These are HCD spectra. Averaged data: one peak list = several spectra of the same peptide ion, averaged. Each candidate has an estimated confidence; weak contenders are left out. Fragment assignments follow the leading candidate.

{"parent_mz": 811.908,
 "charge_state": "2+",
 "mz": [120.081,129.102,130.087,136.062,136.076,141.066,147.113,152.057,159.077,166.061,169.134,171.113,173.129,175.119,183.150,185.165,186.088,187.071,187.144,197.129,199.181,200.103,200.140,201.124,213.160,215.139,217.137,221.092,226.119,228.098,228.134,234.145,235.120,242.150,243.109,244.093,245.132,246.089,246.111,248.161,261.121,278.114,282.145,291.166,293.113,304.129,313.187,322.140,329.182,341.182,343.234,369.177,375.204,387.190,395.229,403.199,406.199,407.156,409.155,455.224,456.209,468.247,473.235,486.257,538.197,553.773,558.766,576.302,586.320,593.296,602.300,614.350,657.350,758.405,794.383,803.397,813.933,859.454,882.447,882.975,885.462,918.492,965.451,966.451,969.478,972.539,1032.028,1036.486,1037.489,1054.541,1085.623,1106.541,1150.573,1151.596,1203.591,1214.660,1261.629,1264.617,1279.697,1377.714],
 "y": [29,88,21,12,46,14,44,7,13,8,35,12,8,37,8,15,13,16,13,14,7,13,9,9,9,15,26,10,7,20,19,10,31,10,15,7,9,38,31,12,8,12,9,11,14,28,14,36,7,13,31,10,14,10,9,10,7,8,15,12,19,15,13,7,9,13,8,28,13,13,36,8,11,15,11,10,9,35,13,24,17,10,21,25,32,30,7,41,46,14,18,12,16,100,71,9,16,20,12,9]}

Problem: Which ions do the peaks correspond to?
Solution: 147.113 = y1+ +K, 343.234 = y3+ +PV, 758.405 = y7+, 859.454 = y8+ +T, 972.539 = y9+ +L, 1085.623 = y10+ +L, 1214.660 = y11+ +E, 246.089 = b2+ +MN, 409.155 = b3+ +Y, 538.197 = b4+ +E, 129.102 = y1-H2O+, 130.087 = y1-NH3+, 803.397 = parent-NH3++, 136.076 = immonium Y

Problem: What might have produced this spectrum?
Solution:
- MNYELLTTENAPVK: very strong, 99%